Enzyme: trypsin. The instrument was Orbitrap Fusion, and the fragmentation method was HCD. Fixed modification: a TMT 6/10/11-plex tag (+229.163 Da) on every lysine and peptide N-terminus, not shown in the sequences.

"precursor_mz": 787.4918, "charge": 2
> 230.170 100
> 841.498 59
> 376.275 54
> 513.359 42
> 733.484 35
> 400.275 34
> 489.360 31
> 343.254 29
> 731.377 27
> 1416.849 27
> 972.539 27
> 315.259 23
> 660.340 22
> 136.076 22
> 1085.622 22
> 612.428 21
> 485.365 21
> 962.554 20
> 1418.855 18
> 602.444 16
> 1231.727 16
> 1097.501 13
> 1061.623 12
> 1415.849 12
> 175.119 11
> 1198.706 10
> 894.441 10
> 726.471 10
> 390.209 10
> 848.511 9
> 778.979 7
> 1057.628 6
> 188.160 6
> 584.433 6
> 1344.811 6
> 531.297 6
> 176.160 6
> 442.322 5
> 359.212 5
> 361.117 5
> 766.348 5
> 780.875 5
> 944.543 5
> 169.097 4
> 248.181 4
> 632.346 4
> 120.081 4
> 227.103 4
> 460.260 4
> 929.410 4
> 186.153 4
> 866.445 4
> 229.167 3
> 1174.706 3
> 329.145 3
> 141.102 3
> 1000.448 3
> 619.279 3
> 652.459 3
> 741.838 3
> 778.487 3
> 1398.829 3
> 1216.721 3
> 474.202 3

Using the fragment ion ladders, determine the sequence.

Precursor neutral mass is 1572.969 Da (m/z 787.4918, charge state 2+).

y series from the C-terminal end, starting value H2O + H+ (19.018):
y1 376.275: +357.257 = K(+229.16)
y2 489.360: +113.085 = L/I
y3 602.444: +113.084 = L/I
y4 733.484: +131.040 = M
y5 848.511: +115.027 = D
y6 962.554: +114.043 = N
y7 1061.623: +99.069 = V
y8 1174.706: +113.083 = L/I
y9 1231.727: +57.021 = G
Last y ion to whole peptide (MH+): 342.25 = L/I with the terminal +229.16

b ladder as read from the N-terminus, with a proton (1.007) as the base:
b1 343.254: +342.247 = L/I with the terminal +229.16
b2 400.275: +57.021 = G
b3 513.359: +113.084 = L/I
b4 612.428: +99.069 = V
b5 726.471: +114.043 = N
b6 841.498: +115.027 = D
b7 972.539: +131.041 = M
b8 1085.622: +113.083 = L/I
b9 1198.706: +113.084 = L/I
The gap from the last b ion to the whole peptide (MH+, less water) is 357.26, which corresponds to K(+229.16)

LGLVNDMLLK is the matched peptide, and its calculated mass is 1572.968 Da. These steps cannot tell L from I.

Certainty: 99%
Fragment assignments:
ion	m/z
whole tag	230.170
a1	315.259
int VND	329.145
b1	343.254
int NDM	361.117
y1	376.275
b2	400.275
int NDML	474.202
a3	485.365
y2	489.360
b3	513.359
y3-H2O	584.433
y3	602.444
b4	612.428
b5	726.471
y4	733.484
p-H2O^2	778.487
p-NH3^2	778.979
b6	841.498
y5	848.511
y6-H2O	944.543
y6	962.554
b7	972.539
a8	1057.628
y7	1061.623
b8	1085.622
y8	1174.706
b9	1198.706
y9	1231.727